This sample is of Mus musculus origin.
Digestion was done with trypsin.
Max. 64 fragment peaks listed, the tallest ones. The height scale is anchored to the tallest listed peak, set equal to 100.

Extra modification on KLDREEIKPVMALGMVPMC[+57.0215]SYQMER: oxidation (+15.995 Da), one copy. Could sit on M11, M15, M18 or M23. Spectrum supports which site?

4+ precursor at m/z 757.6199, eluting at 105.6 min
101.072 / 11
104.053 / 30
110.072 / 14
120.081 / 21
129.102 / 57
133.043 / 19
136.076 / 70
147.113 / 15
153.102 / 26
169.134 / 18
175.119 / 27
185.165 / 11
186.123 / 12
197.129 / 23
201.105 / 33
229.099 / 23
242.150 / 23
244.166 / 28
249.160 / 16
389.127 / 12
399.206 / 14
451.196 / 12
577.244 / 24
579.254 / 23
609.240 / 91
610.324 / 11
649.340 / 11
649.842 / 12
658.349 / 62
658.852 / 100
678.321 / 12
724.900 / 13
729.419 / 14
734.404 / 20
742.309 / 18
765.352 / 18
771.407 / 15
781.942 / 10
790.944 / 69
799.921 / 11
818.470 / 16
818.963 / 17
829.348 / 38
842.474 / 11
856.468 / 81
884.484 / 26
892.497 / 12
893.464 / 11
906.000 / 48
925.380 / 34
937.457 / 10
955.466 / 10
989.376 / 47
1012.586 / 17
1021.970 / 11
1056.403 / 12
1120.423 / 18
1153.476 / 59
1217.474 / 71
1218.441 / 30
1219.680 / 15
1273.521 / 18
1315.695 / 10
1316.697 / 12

The modification is placed on M23, which gives KLDREEIKPVMALGMVPMC[+57.0215]SYQM[+15.9949]ER. Ion evidence (y_4 at 579.254, y_6 at 829.348 and y_7 at 989.376) fits M23, not M18. The ions y_9^2 at 609.240, b_15^2 at 856.468 and y_9 at 1217.474 fit M23 and not M15. The ions y_9^2 at 609.240, b_15^2 at 856.468 and y_9 at 1217.474 fit M23 and not M11.

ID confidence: 98%
Annotation:
| m/z | ion |
|---|---|
| 175.119 | y_1 |
| 451.196 | y_3 |
| 579.254 | y_4 |
| 742.309 | y_5 |
| 829.348 | y_6 |
| 989.376 | y_7 |
| 1120.423 | y_8 |
| 1217.474 | y_9 |
| 609.240 | y_9^2 |
| 771.407 | b_6 |
| 884.484 | b_7 |
| 1012.586 | b_8 |
| 790.944 | b_14^2 |
| 856.468 | b_15^2 |
| 906.000 | b_16^2 |
| 678.321 | y_5-64 |
| 765.352 | y_6-64 |
| 925.380 | y_7-64 |
| 1153.476 | y_9-64 |
| 577.244 | y_9-64^2 |
| 781.942 | b_14-18^2 |
| 169.134 | int(PV-28) |
| 197.129 | int(PV) |
| 201.105 | int(PM-28) |
| 229.099 | int(PM) |
| 242.150 | int(ALG) |
| 399.206 | int(PVMA) |
| 101.072 | imm(Q) |
| 104.053 | imm(M) |
| 133.043 | imm(C(cam)) |
| 136.076 | imm(Y) |